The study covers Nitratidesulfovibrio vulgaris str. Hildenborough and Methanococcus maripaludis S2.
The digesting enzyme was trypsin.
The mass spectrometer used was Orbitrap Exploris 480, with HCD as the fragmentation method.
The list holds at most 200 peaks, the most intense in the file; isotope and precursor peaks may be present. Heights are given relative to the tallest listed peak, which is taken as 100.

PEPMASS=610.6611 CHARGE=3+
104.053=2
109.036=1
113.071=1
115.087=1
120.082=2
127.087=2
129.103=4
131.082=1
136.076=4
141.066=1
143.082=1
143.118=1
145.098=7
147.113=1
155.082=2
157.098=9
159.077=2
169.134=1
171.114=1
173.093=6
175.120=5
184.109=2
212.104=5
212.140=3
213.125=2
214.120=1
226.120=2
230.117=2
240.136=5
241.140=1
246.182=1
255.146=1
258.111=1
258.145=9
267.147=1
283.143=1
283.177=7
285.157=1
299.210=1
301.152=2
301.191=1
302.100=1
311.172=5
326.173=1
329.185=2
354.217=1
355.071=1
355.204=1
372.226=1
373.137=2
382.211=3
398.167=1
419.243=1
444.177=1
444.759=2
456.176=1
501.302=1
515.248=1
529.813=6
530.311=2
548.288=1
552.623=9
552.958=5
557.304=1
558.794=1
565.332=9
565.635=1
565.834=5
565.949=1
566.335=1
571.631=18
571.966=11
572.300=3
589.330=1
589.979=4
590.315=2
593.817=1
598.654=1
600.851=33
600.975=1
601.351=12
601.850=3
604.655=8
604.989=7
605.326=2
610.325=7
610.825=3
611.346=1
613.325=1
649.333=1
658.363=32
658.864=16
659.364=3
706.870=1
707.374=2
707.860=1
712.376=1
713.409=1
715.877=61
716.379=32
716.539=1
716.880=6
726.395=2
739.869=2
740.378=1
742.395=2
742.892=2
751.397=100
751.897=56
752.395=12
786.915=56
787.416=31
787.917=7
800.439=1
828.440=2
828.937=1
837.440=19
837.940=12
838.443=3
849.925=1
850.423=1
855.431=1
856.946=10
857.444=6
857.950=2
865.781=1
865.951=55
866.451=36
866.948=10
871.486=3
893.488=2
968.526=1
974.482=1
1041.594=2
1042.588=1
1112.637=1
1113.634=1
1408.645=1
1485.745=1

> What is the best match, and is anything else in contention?
1. VGTAADDAAGLAIRELMR, 99%

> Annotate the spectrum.
104.053 = imm(M), 115.087 = int AA-CO, 129.103 = a2, 131.082 = int GT-CO, 141.066 = int GT-H2O, 143.082 = int AA, 143.118 = int GL-CO, 145.098 = int TA-CO, 155.082 = int TA-H2O, 157.098 = b2, 159.077 = int GT, 171.114 = int GL, 173.093 = int TA, 175.120 = y1, 212.104 = int GTA-H2O, 230.117 = int GTA, 240.136 = b3-H2O, 241.140 = b3-H2O iso1, 258.111 = int AAD, 258.145 = b3, 301.152 = int GTAA, 301.191 = a4, 302.100 = int ADD, 311.172 = b4-H2O, 329.185 = b4, 373.137 = int AADD, 382.211 = b5-H2O, 419.243 = y3, 444.759 = y7 2+, 501.302 = y8 2+, 515.248 = b6, 529.813 = y9 2+, 530.311 = y9 2+ iso1, 548.288 = y4, 565.332 = y10 2+, 565.834 = y10 2+ iso1, 566.335 = y10 2+ iso2, 600.851 = y11 2+, 601.351 = y11 2+ iso1, 601.850 = y11 2+ iso2, 604.655 = p-H2O 3+, 604.989 = p-H2O 3+ iso1, 605.326 = p-H2O 3+ iso2, 658.363 = y12 2+, 658.864 = y12 2+ iso1, 659.364 = y12 2+ iso2, 706.870 = y13-H2O 2+, 707.374 = y13-H2O 2+ iso1, 715.877 = y13 2+, 716.379 = y13 2+ iso1, 716.880 = y13 2+ iso2, 742.395 = y14-H2O 2+, 742.892 = y14-H2O 2+ iso1, 751.397 = y14 2+, 751.897 = y14 2+ iso1, 752.395 = y14 2+ iso2, 786.915 = y15 2+, 787.416 = y15 2+ iso1, 787.917 = y15 2+ iso2, 837.440 = y16 2+, 837.940 = y16 2+ iso1, 838.443 = y16 2+ iso2, 856.946 = y17-H2O 2+, 857.444 = y17-H2O 2+ iso1, 857.950 = y17-H2O 2+ iso2, 865.951 = y17 2+, 866.451 = y17 2+ iso1, 866.948 = y17 2+ iso2, 871.486 = y7-NH3, 1041.594 = y9-NH3, 1042.588 = y9-NH3 iso1, 1112.637 = y10-NH3

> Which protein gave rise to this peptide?
Flagellin (DVU_2444, Q729A8, Nitratidesulfovibrio vulgaris), residues 38 to 55.